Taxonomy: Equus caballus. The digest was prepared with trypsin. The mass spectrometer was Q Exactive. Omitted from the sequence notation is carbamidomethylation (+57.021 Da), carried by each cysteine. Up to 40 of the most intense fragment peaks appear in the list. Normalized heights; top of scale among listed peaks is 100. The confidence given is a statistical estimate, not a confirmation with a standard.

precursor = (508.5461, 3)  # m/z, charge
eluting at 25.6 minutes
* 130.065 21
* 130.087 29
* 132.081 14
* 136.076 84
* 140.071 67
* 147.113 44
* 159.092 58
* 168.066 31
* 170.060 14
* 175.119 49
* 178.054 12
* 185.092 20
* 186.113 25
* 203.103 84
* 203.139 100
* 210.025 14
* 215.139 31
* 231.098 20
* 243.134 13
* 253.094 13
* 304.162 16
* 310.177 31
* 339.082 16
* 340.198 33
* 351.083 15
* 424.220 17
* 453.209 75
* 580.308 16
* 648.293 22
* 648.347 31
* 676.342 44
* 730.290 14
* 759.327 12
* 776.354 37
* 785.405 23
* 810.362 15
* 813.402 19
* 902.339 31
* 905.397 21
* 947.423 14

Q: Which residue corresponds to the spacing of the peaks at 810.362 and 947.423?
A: The gap is 137.061, which matches histidine (H), residue mass 137.059.

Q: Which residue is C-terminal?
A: That is lysine (K).

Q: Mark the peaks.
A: {"y1 +K": 147.113, "y2 +Y": 310.177, "y3 +N": 424.220, "y5 +GV": 580.308, "y7 +DN(deam)": 810.362, "y8 +H": 947.423, "b2 +TE": 231.098, "y1-NH3": 130.087, "a2": 203.103, "Imm-Y": 136.076, "Imm-W": 159.092}

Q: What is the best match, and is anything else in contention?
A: TEWCHDN(deam)GVNYK, very likely, 95%

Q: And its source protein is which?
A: Isoform 2 of Fibronectin (FN1, Q28377-2), residues 2082 to 2093.

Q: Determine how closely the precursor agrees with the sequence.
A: m/z (calc) = 508.5455; error = +1.2 ppm.